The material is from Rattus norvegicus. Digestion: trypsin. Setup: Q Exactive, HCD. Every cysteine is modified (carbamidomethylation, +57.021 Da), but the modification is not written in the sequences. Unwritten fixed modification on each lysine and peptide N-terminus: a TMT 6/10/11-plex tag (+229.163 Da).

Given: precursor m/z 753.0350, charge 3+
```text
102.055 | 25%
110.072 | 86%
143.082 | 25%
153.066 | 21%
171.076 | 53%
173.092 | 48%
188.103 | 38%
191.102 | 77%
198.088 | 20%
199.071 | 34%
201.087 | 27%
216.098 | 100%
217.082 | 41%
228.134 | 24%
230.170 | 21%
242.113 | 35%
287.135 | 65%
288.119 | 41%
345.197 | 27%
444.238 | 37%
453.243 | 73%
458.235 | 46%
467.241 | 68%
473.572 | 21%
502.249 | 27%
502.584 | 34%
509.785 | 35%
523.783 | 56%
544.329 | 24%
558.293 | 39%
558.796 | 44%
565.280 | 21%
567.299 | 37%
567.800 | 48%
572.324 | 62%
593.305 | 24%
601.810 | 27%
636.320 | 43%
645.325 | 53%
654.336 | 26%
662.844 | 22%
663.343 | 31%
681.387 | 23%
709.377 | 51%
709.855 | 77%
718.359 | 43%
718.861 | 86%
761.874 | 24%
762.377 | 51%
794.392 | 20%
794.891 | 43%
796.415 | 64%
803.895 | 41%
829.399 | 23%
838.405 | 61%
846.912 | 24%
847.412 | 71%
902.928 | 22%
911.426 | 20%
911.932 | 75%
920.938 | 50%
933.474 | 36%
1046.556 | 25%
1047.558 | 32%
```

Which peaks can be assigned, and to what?
int(SQ) 216.098
imm H 110.072
y2 191.102
b6++ 467.241
y3-H2O 287.135
b5 796.415
b3 572.324
b7++ 523.783
b10-H2O++ 645.325
b4 709.377
y2-H2O 173.092
b8++ isotope 567.800
b6-H2O++ 458.235
b8-H2O++ isotope 558.796
b11++ 718.359
y3-NH3 288.119
int(SE) 217.082
b8-H2O++ 558.293
int(SQ-CO) 188.103
b8++ 567.299
b6 933.474
int(SE-H2O) 199.071
b7 isotope 1047.558
b1 345.197
b9-H2O++ 601.810
b10++ 654.336
imm E 102.055
b7 1046.556
int(NL) 228.134
b14-H2O++ 846.912
a3 544.329
b12++ 761.874
a4 681.387
intact tag 230.170
b15-H2O++ 911.426
int(SQ-H2O) 198.088

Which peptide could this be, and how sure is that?
DNLHSHLSSSQSTSELNTA
Conf.: confident
Runners-up: none in contention

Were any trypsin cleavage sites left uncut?
Zero.

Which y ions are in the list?
y2.

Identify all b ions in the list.
b1, b3, b4, b5, b6, b7, b8, b10, b11 and b12.